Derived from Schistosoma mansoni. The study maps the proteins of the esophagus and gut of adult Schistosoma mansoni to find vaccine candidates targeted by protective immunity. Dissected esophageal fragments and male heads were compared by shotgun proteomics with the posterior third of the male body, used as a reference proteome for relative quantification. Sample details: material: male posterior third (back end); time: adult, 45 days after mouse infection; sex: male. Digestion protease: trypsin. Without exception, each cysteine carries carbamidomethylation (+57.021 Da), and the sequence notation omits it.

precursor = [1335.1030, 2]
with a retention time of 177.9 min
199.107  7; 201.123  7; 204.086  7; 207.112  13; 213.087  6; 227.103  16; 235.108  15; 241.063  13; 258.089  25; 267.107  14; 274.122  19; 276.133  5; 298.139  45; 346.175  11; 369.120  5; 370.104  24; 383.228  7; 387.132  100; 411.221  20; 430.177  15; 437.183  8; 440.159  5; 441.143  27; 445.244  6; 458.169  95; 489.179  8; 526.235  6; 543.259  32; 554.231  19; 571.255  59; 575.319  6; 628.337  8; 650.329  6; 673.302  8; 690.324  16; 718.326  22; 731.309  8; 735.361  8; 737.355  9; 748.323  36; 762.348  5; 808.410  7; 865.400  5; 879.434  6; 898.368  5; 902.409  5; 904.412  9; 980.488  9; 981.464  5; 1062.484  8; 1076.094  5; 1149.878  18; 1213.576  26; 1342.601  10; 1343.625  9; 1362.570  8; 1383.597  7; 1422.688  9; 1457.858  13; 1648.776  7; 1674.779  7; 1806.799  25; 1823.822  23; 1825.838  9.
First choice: CPEALFQPSFLGMESAGVHETTFN
How sure: fairly high, 90%
Explained intensity: 62%; Source protein: Actin-2 (P53471); Protein's organism: Schistosoma mansoni; Measured neutral mass: 2668.191 Da; Peptide ends: one end was not made by the enzyme
Fragment ions: {"199.107": "internal-PE-CO", "207.112": "internal-SF-CO", "227.103": "internal-PE", "235.108": "internal-SF", "258.089": "b2", "267.107": "internal-HE", "276.133": "internal-FQ", "298.139": "internal-PEA", "369.120": "b3-H2O", "387.132": "b3", "411.221": "internal-PEAL", "430.177": "a4", "440.159": "b4-H2O", "445.244": "internal-PSFL", "458.169": "b4", "543.259": "a5", "571.255": "b5", "690.324": "a6", "718.326": "b6", "748.323": "y6", "904.412": "y8", "1062.484": "y10", "1362.570": "y13-NH3", "1806.799": "y17-NH3", "1823.822": "y17"}